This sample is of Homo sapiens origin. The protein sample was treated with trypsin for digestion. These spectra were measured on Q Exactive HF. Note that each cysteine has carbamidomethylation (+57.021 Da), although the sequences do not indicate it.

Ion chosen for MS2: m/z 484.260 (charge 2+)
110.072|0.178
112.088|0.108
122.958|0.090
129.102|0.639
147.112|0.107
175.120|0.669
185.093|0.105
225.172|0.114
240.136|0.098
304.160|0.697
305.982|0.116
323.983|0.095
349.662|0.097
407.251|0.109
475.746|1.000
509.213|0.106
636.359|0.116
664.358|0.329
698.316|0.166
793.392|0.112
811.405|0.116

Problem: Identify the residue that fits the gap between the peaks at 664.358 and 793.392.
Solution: Taking the difference yields 129.034, in agreement with glutamate (E), residue mass 129.043.

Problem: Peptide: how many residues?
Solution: The peptide has 7 residues.

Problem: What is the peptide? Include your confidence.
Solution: RLHQEER (prob. 0.90)

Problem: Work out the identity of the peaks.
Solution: y1 (175.120) | y2 (304.160) | y5 (698.316) | y5++ (349.662) | y6 (811.405) | b3 (407.251) | b5 (664.358) | b6 (793.392) | a5 (636.359) | precursor-NH3++ (475.746) | Imm-H (110.072) | Imm-R-NH3 (112.088)

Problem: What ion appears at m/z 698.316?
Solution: Ion y5 is the peak at m/z 698.316: the last 5 residues (HQEER), charge 1+.